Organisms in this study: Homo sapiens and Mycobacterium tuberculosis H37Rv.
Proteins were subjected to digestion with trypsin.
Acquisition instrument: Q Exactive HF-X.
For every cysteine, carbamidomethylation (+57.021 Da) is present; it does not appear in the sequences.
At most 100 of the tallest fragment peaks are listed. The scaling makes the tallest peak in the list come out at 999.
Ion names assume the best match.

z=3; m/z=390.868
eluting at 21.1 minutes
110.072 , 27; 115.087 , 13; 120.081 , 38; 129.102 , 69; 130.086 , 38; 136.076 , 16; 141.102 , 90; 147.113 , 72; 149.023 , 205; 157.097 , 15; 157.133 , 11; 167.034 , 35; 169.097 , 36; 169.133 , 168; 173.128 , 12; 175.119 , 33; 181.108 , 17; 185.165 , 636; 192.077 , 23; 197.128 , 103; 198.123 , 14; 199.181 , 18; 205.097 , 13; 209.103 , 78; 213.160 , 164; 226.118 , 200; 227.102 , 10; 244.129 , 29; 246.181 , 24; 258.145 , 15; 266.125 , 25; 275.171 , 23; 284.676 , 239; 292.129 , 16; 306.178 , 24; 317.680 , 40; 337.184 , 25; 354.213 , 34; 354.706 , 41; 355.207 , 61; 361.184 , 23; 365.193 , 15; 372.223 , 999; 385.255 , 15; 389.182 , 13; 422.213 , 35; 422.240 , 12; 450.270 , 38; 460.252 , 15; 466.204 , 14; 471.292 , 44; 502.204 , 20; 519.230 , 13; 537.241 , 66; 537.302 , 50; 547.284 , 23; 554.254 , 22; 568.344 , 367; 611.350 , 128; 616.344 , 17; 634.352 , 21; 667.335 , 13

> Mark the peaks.
y1 at 147.113, y2 at 246.181, y3++ at 197.128, y4 at 450.270, y5 at 537.302, y6 at 634.352, y6++ at 317.680, b2 at 209.103, b3 at 266.125, b4 at 365.193, b5 at 422.213, b6 at 537.241, y1-H2O at 129.102, y1-NH3 at 130.086, y6-H2O at 616.344, b6-H2O at 519.230, a2 at 181.108, imm. H at 110.072, imm. F at 120.081

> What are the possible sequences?
AHGVGDPSGFVK, 99%

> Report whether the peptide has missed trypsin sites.
No missed sites.